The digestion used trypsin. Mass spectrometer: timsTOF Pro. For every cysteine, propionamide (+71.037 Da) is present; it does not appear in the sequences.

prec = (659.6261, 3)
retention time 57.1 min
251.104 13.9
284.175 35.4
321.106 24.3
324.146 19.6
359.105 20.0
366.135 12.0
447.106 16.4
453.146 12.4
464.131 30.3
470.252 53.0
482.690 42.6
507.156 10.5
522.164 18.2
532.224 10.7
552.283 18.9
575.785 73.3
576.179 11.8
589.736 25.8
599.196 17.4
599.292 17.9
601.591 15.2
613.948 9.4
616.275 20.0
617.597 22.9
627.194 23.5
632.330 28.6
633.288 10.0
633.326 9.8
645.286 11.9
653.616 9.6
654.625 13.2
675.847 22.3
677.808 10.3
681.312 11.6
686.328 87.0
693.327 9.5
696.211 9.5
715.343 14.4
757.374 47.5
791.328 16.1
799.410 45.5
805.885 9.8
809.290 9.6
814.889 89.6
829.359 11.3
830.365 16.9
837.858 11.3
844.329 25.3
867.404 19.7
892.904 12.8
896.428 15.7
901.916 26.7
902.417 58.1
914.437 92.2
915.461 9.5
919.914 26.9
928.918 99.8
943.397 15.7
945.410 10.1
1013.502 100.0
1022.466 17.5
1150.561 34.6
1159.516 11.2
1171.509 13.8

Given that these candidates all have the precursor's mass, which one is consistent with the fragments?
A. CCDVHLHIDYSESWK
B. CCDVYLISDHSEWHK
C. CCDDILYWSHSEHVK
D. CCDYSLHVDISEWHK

D = CCDYSLHVDISEWHK. Matches among the b and y ions: 4 for A, 8 for B, 4 for C and 19 for D.

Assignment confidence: 0.99
Labelled peaks: 251.104 = int. YS | 284.175 = y2 | 321.106 = a2 | 324.146 = int. WH | 453.146 = int. CDY | 464.131 = b3 | 470.252 = y3 | 482.690 = b7^2+ | 532.224 = b8^2+ | 575.785 = y9^2+ | 589.736 = b9^2+ | 599.196 = a4 | 599.292 = y4 | 627.194 = b4 | 632.330 = y10^2+ | 653.616 = parent-H2O^3+ | 675.847 = y11^2+ | 686.328 = y5 | 696.211 = b5-H2O | 757.374 = y12^2+ | 799.410 = y6 | 805.885 = y13-H2O^2+ | 809.290 = b6-H2O | 814.889 = y13^2+ | 892.904 = y14-H2O^2+ | 896.428 = y7-H2O | 901.916 = y14^2+ | 914.437 = y7 | 1013.502 = y8 | 1150.561 = y9